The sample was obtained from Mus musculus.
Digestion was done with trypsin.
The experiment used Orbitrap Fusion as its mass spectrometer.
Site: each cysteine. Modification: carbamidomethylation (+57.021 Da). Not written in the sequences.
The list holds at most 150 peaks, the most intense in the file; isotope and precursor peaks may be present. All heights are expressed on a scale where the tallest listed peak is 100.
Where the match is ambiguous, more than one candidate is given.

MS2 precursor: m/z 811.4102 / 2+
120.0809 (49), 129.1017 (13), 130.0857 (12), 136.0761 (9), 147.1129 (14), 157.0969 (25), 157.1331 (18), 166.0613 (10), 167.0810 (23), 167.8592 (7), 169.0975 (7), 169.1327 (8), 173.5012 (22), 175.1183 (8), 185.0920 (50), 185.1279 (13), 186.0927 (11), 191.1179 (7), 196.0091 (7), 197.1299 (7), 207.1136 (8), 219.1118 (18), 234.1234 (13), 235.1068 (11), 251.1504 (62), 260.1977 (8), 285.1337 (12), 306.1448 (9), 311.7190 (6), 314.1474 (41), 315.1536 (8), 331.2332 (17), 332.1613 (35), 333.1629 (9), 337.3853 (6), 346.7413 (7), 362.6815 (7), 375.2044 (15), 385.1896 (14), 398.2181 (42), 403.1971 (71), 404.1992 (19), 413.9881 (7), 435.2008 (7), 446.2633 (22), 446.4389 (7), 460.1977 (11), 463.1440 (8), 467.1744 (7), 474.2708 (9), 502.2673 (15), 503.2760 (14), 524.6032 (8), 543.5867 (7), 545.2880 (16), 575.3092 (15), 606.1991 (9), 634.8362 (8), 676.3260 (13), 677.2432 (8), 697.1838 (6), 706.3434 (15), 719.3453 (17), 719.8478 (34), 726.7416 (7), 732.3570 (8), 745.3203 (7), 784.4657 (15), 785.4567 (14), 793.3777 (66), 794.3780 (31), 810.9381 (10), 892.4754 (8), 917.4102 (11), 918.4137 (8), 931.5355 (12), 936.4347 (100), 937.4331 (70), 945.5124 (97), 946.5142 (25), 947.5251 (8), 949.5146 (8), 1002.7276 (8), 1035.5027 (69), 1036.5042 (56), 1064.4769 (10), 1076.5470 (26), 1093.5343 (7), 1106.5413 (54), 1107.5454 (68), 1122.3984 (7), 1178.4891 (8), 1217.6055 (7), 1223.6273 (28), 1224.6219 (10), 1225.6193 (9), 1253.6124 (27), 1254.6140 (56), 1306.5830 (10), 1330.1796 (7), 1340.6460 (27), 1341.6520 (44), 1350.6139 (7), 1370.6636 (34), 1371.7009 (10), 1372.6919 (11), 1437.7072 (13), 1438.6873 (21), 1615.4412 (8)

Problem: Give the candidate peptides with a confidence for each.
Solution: IAPSFAVE[+14.0157]SMEDALK (prob. 90%)

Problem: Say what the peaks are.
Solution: 147.11 -> y1, 260.20 -> y2, 331.23 -> y3, 446.26 -> y4, 575.31 -> y5, 706.34 -> y6, 793.38 -> y7, 936.43 -> y8, 1035.50 -> y9, 1106.54 -> y10, 1253.61 -> y11, 1340.65 -> y12, 1437.71 -> y13, 719.35 -> y13++, 185.13 -> b2, 129.10 -> y1-H2O, 130.09 -> y1-NH3, 157.13 -> a2, 306.14 -> internal-SFA, 332.16 -> internal-PSF, 403.20 -> internal-APSF, 502.27 -> internal-PSFAV, 120.08 -> imm F, 333.16 -> internal-PSF iso1, 404.20 -> internal-APSF iso1, 794.38 -> y7 iso1, 937.43 -> y8 iso1, 1036.50 -> y9 iso1, 1107.55 -> y10 iso1, 1341.65 -> y12 iso1